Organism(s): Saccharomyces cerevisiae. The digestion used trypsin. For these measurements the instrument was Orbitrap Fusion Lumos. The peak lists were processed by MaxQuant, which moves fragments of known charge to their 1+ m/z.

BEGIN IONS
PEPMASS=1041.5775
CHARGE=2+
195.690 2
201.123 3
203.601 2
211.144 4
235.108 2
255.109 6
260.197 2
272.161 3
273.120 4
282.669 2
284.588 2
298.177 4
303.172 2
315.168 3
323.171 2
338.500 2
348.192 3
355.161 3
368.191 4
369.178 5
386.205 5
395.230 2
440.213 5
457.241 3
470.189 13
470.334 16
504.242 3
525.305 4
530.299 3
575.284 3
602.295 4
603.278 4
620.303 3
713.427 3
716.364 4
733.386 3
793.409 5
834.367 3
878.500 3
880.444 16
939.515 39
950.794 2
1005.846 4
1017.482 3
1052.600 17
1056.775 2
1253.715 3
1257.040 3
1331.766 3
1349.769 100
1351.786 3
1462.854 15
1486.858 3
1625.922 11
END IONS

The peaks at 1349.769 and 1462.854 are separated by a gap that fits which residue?
The distance between the peaks is 113.085, which fits the residue mass of leucine or isoleucine (L/I), 113.084.

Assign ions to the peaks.
- 1349.77: y12
- 939.52: y8
- 1052.60: y9
- 470.33: y4
- 1462.85: y13
- 470.19: int(PEQD)
- 1625.92: y14
- 255.11: b3-H2O
- 369.18: b4-NH3
- 440.21: b5-NH3
- 386.21: b4
- 603.28: b6-NH3
- 716.36: b7-NH3
- 298.18: int(LPS)
- 368.19: b4-H2O
- 602.30: b6-H2O
- 273.12: b3
- 211.14: int(LP)
- 457.24: b5
- 201.12: int(SL)
- 315.17: int(NSL)
- 355.16: int(PEQ)
- 1331.77: y12-H2O
- 733.39: b7
- 620.30: b6
- 713.43: y6
- 272.16: int(SLA)
- 348.19: int(LAY)
- 260.20: y2
- 235.11: int(AY)

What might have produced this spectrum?
ANSLAYLPSILPEQDPLLK, 98%

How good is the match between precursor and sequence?
Using the theoretical m/z of 1041.5777, one obtains an error of -0.2 ppm.